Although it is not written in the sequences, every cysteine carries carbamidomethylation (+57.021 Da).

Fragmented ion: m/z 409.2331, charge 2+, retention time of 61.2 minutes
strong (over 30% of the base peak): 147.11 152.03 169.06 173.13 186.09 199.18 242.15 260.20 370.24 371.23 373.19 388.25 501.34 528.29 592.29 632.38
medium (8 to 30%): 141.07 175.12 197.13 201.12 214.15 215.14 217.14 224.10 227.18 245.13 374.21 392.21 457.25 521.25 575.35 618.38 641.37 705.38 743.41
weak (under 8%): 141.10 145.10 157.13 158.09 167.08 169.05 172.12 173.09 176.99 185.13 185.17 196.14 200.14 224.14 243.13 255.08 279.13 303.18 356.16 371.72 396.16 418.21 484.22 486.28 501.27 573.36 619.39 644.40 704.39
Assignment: GQMIQLK (99%)
Modifications: none
Elemental formula: C35H64N10O10S
Calculated mass: 816.4528 Da
Mass error: -1.4 ppm
Intensity explained: 47%
Backbone bonds with an ion: 5 of 6
From protein: Peptide ABC transporter substrate-binding protein (B9G79_16565, A0A1Z3NDN3)
Species: Bdellovibrio bacteriovorus
Neutral mass: 816.452 Da
Residues the ladder does not order: G1-Q2
Peak annotations: 147.11 (y1), 260.20 (y2), 388.25 (y3), 501.34 (y4), 632.38 (y5), 186.09 (b2), 370.24 (y3-H2O), 371.23 (y3-NH3), 743.41 (y6-NH3), 169.06 (b2-NH3), 158.09 (a2), 373.19 (int QMI), 486.28 (int MIQL)

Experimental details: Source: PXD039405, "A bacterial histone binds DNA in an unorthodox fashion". Experimental condition: organism: Bdellovibrio bacteriovorus; material: cells; extract: whole cell extract; method: Q Exactive, HCD, 120 min gradient. Digestion protease: trypsin. Peptides were fragmented with HCD.